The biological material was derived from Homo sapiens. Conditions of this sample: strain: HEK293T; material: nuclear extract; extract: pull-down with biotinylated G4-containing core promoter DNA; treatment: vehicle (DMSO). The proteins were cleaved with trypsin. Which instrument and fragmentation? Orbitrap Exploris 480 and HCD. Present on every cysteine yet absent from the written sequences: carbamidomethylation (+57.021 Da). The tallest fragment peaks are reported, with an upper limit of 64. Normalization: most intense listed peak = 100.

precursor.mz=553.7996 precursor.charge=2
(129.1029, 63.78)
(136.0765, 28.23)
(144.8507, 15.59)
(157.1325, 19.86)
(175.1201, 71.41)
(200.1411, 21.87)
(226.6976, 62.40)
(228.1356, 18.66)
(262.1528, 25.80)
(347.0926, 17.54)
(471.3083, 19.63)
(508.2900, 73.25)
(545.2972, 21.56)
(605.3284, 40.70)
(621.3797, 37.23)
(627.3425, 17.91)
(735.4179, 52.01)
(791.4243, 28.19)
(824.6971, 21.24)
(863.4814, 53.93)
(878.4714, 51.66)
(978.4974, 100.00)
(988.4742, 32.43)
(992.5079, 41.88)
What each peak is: [(175.1201, "y1 +R"), (262.1528, "y2 +S"), (508.2900, "y4 +FV"), (621.3797, "y5 +I"), (735.4179, "y6 +N"), (863.4814, "y7 +Q"), (978.4974, "y8 +D"), (545.2972, "prec-NH3++"), (200.1411, "NI-CO internal"), (228.1356, "NI internal")]
Top hit: KDQNIFVSR
Posterior probability: 0.99
Elemental formula: C48H79N15O15
Calculated monoisotopic mass: 1105.5880 Da
Precursor mass error: -3.0 ppm
Intensity explained: 51%
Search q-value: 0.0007
Taxon: Homo sapiens
Precursor neutral mass: 1105.585 Da
Termini: one end was not made by the enzyme
Stretches of unproven order: F6-V7